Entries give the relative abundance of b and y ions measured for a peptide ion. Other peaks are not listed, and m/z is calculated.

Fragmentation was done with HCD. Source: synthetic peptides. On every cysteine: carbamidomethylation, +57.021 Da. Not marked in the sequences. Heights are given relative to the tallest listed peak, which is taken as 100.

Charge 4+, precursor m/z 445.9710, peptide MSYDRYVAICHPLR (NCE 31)
[175.119, 18] "y1"
[193.132, 7] "y3^2"
[219.080, 6] "b2"
[261.661, 15] "y4^2"
[288.203, 6] "y2"
[341.676, 15] "y5^2"
[385.256, 100] "y3"
[398.218, 8] "y6^2"
[428.905, 6] "y10^3"
[433.737, 8] "y7^2"
[467.247, 8] "y11^3"
[483.271, 2] "y8^2"
[521.601, 29] "y12^3"
[522.315, 44] "y4"
[550.612, 75] "y13^3"
[564.803, 1] "y9^2"
[642.853, 1] "y10^2"
[653.271, 1] "b5"
[682.345, 49] "y5"
[700.367, 8] "y11^2"
[781.898, 2] "y12^2"
[795.429, 10] "y6"
[816.334, 1] "b6"
[866.466, 8] "y7"
[965.535, 1] "y8"
[986.440, 1] "b8"
[1099.524, 1] "b9"

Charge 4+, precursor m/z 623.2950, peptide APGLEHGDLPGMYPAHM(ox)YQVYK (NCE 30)
[147.113, 23] "y1"
[169.097, 22] "b2"
[226.119, 7] "b3"
[310.176, 26] "y2"
[331.666, 2] "b7^2"
[389.180, 28] "b8^2"
[409.245, 4] "y3"
[445.722, 13] "b9^2"
[468.245, 2] "b5"
[492.734, 13] "y7^2"
[522.759, 7] "b11^2"
[534.248, 99] "y13^3"
[537.303, 4] "y4"
[576.779, 46] "y9^2"
[588.279, 5] "b12^2"
[605.304, 9] "b6"
[658.311, 13] "y10^2"
[674.978, 12] "y17^3"
[700.366, 9] "y5"
[718.337, 5] "b14^2"
[723.831, 8] "y11^2"
[752.342, 35] "y12^2"
[753.856, 4] "b15^2"
[774.694, 55] "y20^3"
[777.353, 25] "b8"
[800.868, 100] "y13^2"
[807.045, 28] "y21^3"
[847.402, 8] "y6"
[857.410, 9] "y14^2"
[890.437, 26] "b9"
[943.434, 9] "y16^2"
[984.461, 8] "y7"
[1055.498, 6] "y8"
[1152.551, 20] "y9"

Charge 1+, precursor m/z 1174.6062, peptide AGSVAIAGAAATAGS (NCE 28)
[216.098, 4] "b3"
[315.166, 19] "b4"
[335.156, 12] "y4"
[386.203, 62] "b5"
[406.193, 6] "y5"
[477.230, 8] "y6"
[499.287, 48] "b6"
[548.267, 5] "y7"
[570.325, 52] "b7"
[605.289, 15] "y8"
[627.346, 54] "b8"
[676.326, 28] "y9"
[698.383, 93] "b9"
[769.420, 100] "b10"
[789.410, 11] "y10"
[840.457, 51] "b11"
[860.447, 5] "y11"
[941.505, 26] "b12"
[1012.542, 8] "b13"
[1069.564, 10] "b14"

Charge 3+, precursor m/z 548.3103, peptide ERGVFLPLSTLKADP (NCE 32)
[116.071, 25] "y1"
[351.700, 9] "b6^2"
[400.227, 14] "b7^2"
[430.230, 7] "y4"
[442.241, 6] "b4"
[471.269, 13] "y9^2"
[543.314, 7] "y5"
[589.309, 44] "b5"
[644.361, 6] "y6"
[702.393, 100] "b6"
[731.393, 24] "y7"
[764.430, 7] "b14^2"
[844.477, 6] "y8"
[912.530, 4] "b8"
[941.530, 8] "y9"

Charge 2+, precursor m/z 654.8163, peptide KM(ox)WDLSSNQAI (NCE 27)
[132.102, 17] "y1"
[203.139, 35] "y2"
[276.138, 9] "b2"
[331.198, 8] "y3"
[389.184, 6] "b6^2"
[432.700, 1] "b7^2"
[445.241, 2] "y4"
[462.217, 10] "b3"
[489.721, 28] "b8^2"
[532.273, 4] "y5"
[553.750, 100] "b9^2"
[577.244, 16] "b4"
[589.269, 68] "b10^2"
[619.305, 6] "y6"
[690.328, 53] "b5"
[732.389, 2] "y7"
[777.360, 38] "b6"
[864.392, 25] "b7"
[978.435, 30] "b8"
[1106.494, 38] "b9"
[1177.531, 16] "b10"

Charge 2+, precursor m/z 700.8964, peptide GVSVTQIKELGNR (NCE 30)
[157.097, 16] "b2"
[244.129, 37] "b3"
[289.162, 9] "y2"
[343.198, 14] "b4"
[346.183, 18] "y3"
[444.245, 9] "b5"
[459.267, 30] "y4"
[479.277, 7] "y8^2"
[529.801, 49] "y9^2"
[572.304, 12] "b6"
[579.336, 19] "y10^2"
[588.310, 47] "y5"
[613.841, 6] "b12^2"
[622.852, 100] "y11^2"
[716.405, 81] "y6"
[829.489, 53] "y7"
[942.525, 10] "b9"
[957.548, 43] "y8"
[1055.609, 7] "b10"
[1058.595, 89] "y9"
[1157.664, 13] "y10"
[1226.674, 8] "b12"
[1244.696, 20] "y11"

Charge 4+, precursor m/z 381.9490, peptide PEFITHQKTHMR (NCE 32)
[175.119, 68] "y1"
[222.113, 32] "y3^2"
[227.103, 56] "b2"
[272.637, 13] "y4^2"
[306.159, 67] "y2"
[313.164, 20] "y7^3"
[336.684, 8] "y5^2"
[346.847, 16] "y8^3"
[374.171, 54] "b3"
[384.542, 9] "y9^3"
[400.713, 8] "y6^2"
[407.212, 3] "b10^3"
[433.564, 5] "y10^3"
[443.218, 71] "y3"
[469.243, 100] "y7^2"
[487.255, 9] "b4"
[519.767, 90] "y8^2"
[544.266, 83] "y4"
[576.309, 33] "y9^2"
[588.303, 4] "b5"
[610.315, 4] "b10^2"
[649.843, 8] "y10^2"
[672.361, 84] "y5"
[800.420, 99] "y6"
[937.478, 9] "y7"
[1038.526, 5] "y8"

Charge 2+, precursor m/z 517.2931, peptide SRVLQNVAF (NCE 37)
[166.086, 41] "y1"
[228.650, 1] "b4^2"
[237.123, 14] "y2"
[244.140, 3] "b2"
[292.679, 7] "b5^2"
[343.209, 5] "b3"
[349.701, 6] "b6^2"
[399.235, 4] "b7^2"
[456.293, 17] "b4"
[584.352, 29] "b5"
[698.394, 100] "b6"
[797.463, 19] "b7"
[868.500, 9] "b8"

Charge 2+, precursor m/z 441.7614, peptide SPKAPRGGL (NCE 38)
[132.102, 2] "y1"
[185.092, 11] "b2"
[189.123, 1] "y2"
[246.145, 1] "y3"
[250.153, 2] "y5^2"
[313.187, 3] "b3"
[319.193, 1] "b6^2"
[349.719, 7] "y7^2"
[376.214, 1] "b8^2"
[384.224, 5] "b4"
[398.245, 14] "y8^2"
[402.246, 3] "y4"
[499.299, 59] "y5"
[570.336, 100] "y6"
[698.431, 72] "y7"
[795.484, 5] "y8"

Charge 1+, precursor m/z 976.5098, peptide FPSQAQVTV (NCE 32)
[219.134, 8] "y2"
[245.128, 30] "b2"
[332.160, 18] "b3"
[446.261, 9] "y4"
[460.219, 51] "b4"
[531.256, 64] "b5"
[659.315, 100] "b6"
[758.383, 66] "b7"
[829.441, 13] "y8"
[859.431, 12] "b8"